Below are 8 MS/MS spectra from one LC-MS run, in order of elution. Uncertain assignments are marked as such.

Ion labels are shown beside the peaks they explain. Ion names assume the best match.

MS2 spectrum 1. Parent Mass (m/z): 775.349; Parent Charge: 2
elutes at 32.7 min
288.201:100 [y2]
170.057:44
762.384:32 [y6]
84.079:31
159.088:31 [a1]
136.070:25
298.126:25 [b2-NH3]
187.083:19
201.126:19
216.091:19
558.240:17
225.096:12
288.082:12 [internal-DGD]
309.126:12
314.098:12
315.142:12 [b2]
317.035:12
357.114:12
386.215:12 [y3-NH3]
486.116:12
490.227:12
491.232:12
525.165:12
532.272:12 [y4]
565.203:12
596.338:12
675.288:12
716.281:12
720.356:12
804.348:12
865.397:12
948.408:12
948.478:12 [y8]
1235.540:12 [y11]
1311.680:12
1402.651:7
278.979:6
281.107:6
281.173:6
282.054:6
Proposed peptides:
1. WQDGDSVTEEDIR (prob. 90%)
Monoisotopic mass: 1548.6692 Da
Share of listed intensity explained: 38%
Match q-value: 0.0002
Stretches of unproven order: W1-Q2, D3-D5, S6-V7, T8-E9, E10-D11, I12-R13

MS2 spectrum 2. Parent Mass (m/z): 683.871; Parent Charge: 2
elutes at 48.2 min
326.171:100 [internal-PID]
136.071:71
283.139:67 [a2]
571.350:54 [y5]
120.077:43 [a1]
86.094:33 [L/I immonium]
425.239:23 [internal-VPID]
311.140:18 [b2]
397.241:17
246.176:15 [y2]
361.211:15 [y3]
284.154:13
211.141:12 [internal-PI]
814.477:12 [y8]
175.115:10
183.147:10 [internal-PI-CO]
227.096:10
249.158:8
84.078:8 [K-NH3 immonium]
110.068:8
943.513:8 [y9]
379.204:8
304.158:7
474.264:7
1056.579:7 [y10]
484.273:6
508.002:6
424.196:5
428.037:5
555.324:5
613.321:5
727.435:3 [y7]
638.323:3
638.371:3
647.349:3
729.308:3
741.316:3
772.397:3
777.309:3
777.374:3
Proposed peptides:
1. FYLESGVPIDVK (prob. 50%)
2. FYIESGVPIDVK (prob. 50%)

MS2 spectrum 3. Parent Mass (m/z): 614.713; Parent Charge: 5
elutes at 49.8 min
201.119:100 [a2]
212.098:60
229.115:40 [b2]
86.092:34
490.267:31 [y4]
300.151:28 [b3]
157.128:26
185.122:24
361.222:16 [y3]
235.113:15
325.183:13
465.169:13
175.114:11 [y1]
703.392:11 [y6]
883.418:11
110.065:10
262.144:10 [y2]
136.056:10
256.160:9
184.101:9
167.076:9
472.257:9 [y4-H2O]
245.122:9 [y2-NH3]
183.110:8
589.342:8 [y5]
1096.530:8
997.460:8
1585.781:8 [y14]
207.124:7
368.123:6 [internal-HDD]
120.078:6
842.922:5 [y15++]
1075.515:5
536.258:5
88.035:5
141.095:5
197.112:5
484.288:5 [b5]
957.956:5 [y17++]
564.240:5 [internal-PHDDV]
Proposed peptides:
1. DIALAIPNIPHDDVPVGRDENDNVEVSR (prob. 90%)
Monoisotopic mass: 3068.5163 Da
Share of listed intensity explained: 50%
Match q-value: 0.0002
Stretches of unproven order: D1-I2, L4-A5, I6-H11, P15-D22

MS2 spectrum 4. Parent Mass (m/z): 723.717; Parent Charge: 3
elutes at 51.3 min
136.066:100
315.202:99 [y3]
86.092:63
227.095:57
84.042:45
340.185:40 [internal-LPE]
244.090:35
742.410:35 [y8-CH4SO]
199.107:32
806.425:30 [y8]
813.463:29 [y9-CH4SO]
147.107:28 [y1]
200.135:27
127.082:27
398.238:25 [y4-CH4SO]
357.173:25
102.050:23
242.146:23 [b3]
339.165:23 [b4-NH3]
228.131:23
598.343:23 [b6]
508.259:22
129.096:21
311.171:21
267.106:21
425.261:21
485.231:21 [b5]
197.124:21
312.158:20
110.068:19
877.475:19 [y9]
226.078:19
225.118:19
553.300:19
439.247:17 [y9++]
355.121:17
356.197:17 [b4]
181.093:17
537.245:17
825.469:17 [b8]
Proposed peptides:
1. AGLNEINLPELQAGSSIM[Oxidation]PAK (prob. 90%)
Monoisotopic mass: 2168.1147 Da
Share of listed intensity explained: 38%
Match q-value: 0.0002
Stretches of unproven order: A1-L3, N7-L8, P9-Q12, G14-M18, P19-A20

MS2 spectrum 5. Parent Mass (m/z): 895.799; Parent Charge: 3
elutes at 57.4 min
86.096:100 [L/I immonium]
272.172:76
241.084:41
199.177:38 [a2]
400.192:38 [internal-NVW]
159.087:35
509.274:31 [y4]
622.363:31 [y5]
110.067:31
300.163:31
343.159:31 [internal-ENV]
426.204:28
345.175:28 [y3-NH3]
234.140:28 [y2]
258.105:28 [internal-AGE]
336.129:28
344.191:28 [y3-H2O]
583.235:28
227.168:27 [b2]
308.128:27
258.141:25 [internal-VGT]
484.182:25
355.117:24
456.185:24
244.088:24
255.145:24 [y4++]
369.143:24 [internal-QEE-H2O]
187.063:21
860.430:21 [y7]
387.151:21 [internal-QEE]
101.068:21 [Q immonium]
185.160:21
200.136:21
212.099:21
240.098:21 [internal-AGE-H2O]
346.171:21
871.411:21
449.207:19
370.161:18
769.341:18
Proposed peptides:
1. LLQEENVWIVGTAGEADHTLFQSK (prob. 60%)

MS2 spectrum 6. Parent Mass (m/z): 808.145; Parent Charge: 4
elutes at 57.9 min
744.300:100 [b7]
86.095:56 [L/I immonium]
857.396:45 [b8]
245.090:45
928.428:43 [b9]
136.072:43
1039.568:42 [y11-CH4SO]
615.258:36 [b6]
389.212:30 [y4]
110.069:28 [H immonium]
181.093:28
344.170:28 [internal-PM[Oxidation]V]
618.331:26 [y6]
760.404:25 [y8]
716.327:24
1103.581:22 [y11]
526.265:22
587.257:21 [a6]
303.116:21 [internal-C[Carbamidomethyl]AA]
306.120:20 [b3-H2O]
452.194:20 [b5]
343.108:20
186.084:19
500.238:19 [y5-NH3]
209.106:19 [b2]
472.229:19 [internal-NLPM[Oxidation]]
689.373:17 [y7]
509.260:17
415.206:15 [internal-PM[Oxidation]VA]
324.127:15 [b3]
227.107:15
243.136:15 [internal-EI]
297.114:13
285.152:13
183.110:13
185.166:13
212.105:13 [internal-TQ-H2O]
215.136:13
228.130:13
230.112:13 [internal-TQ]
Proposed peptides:
1. HADAGYEIAIEC[Carbamidomethyl]AAEQGLNLPM[Oxidation]VAATQGNAK (prob. 90%)
Monoisotopic mass: 3228.5180 Da
Share of listed intensity explained: 70%
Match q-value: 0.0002
Stretches of unproven order: H1-A2, A4-G5, I10-L20, P21-V23, T26-Q27, G28-K31

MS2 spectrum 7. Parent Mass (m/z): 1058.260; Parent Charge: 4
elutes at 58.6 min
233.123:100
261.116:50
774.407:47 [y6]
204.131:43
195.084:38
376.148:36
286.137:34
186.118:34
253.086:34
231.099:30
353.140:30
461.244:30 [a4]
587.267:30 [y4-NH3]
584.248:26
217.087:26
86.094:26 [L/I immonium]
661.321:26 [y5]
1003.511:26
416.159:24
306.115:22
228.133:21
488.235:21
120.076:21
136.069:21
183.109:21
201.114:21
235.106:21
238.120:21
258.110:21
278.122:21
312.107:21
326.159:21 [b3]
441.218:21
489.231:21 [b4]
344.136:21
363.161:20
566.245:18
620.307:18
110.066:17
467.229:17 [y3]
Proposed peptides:
1. LDPYINVDPGTMSPIQHGEVFVTEDGAETDLDLGHYER (prob. 60%)

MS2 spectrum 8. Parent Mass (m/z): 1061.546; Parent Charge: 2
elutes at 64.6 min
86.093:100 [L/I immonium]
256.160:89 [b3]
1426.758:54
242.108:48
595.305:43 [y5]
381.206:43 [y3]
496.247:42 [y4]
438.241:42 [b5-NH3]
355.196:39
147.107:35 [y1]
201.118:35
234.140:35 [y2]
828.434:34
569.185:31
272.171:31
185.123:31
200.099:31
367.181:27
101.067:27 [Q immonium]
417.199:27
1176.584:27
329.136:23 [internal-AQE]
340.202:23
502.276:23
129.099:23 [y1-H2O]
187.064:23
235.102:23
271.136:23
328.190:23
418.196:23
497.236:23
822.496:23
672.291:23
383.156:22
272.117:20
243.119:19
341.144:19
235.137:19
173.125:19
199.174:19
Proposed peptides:
1. AAIAQEIGEDSTDLIVDFSK (prob. 90%)
Monoisotopic mass: 2121.0477 Da
Share of listed intensity explained: 39%
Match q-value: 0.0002
Stretches of unproven order: A1-I3, A4-I15

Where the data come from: Digested with trypsin.